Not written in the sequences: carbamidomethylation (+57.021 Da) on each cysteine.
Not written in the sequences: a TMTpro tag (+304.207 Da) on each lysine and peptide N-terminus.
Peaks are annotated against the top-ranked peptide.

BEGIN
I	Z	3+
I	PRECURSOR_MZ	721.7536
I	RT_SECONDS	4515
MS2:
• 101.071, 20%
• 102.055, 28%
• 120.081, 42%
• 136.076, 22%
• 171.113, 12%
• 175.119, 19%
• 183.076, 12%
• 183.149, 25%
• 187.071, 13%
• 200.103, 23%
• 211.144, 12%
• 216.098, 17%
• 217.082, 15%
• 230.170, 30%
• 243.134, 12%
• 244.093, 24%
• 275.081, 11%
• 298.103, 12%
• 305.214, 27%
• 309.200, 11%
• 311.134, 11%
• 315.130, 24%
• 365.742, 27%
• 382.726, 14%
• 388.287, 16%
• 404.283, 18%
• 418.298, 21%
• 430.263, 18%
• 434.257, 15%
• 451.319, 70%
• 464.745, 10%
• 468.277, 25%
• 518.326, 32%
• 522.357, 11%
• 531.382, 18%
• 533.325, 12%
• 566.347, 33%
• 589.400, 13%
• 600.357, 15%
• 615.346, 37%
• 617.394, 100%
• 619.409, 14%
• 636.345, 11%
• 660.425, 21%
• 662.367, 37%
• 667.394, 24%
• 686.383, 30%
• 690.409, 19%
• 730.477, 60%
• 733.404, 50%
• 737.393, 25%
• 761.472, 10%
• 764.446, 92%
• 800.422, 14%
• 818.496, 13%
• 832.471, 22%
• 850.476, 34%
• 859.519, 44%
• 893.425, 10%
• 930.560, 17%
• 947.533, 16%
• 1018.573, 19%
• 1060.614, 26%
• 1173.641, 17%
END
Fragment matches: 101.071 = immonium Q; 102.055 = immonium E; 305.214 = whole tag; 315.130 = AQD internal; 382.726 = y4++; 404.283 = b1; 430.263 = y5-H2O++; 451.319 = y1; 518.326 = b2; 566.347 = y2; 589.400 = a3; 617.394 = b3; 667.394 = y3; 730.477 = b4; 764.446 = y4; 859.519 = b5; 930.560 = b6; 1173.641 = b8
Suggested sequence: VNVIEAQDLIPTDK [99%]
Modified residues: only the fixed ones
Formula: C84[13C]14H165N19[15N]4O30
Calculated monoisotopic mass: 2162.2444 Da
Precursor error: -2.5 ppm
Bond coverage: 11 of 13
Residues the ladder does not order: Q7-D8
Looks chimeric with: EVEAVCNPIITAVYQR (3+), giving 175.119 = y1; 533.325 = b2; 636.345 = y5; 662.367 = b3; 733.404 = b4; 737.393 = y6; 832.471 = b5; 850.476 = y7; 1060.614 = y9

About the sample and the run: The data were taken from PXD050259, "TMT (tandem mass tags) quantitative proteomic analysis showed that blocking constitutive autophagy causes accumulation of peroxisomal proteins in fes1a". Organism: Arabidopsis thaliana. Digestion enzyme: trypsin. Data were collected with HCD fragmentation on Q Exactive HF.